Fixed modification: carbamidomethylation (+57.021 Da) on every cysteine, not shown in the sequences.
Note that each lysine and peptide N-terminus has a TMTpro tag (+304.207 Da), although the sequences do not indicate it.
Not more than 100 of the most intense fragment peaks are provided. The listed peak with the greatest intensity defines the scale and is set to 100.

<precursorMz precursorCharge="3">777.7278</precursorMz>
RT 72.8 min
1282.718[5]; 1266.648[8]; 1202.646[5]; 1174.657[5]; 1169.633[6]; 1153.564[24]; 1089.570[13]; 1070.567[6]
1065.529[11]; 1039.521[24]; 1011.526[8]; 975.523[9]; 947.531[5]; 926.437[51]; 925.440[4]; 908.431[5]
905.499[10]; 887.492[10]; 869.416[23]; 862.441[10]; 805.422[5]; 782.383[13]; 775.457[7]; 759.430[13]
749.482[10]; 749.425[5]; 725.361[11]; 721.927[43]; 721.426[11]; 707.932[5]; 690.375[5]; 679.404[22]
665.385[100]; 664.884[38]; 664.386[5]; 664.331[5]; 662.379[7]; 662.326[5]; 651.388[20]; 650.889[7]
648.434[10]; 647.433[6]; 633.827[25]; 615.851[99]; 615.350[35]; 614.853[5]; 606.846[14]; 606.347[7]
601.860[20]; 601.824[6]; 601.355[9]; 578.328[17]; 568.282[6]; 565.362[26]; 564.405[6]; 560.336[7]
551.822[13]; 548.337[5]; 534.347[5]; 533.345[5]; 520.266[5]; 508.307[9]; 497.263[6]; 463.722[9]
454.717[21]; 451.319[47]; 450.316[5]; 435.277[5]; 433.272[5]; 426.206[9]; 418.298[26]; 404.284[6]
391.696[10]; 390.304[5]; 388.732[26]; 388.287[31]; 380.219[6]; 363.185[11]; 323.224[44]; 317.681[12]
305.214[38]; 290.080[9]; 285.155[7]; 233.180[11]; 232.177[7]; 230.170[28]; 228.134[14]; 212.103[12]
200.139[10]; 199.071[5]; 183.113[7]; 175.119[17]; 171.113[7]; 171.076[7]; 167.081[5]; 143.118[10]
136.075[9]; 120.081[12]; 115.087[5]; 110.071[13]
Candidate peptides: {"LCM(ox)GSGLNLCEPNNK": 0.99}
PTMs: oxidation on M3; Calculated monoisotopic mass: 2330.1678 Da; Backbone bonds with an ion: 14 of 14; From protein: Serotransferrin (TF, P02787); Location: 516-530; Measured neutral mass: 2330.162 Da; Stretches of unproven order: none
Peak identities: {"285.155": "int(GLN)", "305.214": "cleaved tag", "380.219": "y4-17^2", "388.732": "y4^2", "390.304": "a1", "418.298": "b1", "451.319": "y1", "548.337": "y2-17", "565.362": "y2", "578.328": "b2", "662.379": "y3-17", "679.404": "y3", "725.361": "b3", "759.430": "y4-17", "782.383": "b4", "805.422": "b5-64", "862.441": "b6-64", "869.416": "b5", "887.492": "y5-18", "905.499": "y5", "908.431": "b6-18", "926.437": "b6", "975.523": "b7-64", "1011.526": "a7", "1039.521": "b7", "1065.529": "y6", "1089.570": "b8-64", "1153.564": "b8", "1202.646": "b9-64", "1266.648": "b9"}

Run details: Organism(s): Homo sapiens. Peptides were generated by digestion with trypsin. Data were collected with HCD fragmentation on Orbitrap Exploris 480.